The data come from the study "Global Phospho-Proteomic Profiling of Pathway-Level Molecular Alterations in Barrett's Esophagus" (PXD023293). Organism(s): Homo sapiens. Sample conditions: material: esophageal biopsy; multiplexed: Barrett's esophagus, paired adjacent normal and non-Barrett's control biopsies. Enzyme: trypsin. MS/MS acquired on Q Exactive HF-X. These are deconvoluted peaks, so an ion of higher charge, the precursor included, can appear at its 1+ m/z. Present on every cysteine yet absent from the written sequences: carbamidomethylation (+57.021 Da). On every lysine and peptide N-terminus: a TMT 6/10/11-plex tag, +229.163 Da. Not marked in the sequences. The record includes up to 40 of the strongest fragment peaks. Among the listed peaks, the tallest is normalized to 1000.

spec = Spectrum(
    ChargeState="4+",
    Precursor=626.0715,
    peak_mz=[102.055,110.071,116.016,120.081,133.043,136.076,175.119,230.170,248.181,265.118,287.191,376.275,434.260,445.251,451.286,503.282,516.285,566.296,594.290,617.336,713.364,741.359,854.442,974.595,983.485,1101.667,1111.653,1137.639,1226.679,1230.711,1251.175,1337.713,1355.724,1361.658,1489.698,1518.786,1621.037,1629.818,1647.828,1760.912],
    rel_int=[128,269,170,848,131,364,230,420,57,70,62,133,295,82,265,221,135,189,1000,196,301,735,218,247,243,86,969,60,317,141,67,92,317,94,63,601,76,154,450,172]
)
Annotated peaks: 175.12 y1 | 445.25 y4 | 516.29 y5 | 617.34 y6 | 974.60 y7 | 1111.65 y8 | 1226.68 y9 | 1355.72 y10 | 1518.79 y11 | 1647.83 y12 | 1760.91 y13 | 287.19 b1 | 434.26 b2 | 594.29 b3 | 741.36 b4 | 854.44 b5 | 983.49 b6 | 1337.71 y10-H2O | 1629.82 y12-H2O | 566.30 a3 | 713.36 a4 | 102.06 immonium E | 110.07 immonium H | 120.08 immonium F | 133.04 immonium C(cam) | 136.08 immonium Y | 230.17 tag ion
Best match: GFCFLEYEDHKTAAQAR - almost certain, 99%
Formula: C106[13C]8H171N27[15N]2O32S | Calculated monoisotopic mass: 2500.2575 Da | Intensity explained: 86% | Bonds covered: 14 of 16 | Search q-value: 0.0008 | Organism: Homo sapiens | Neutral mass: 2500.257 Da | Stretches of unproven order: A14-A16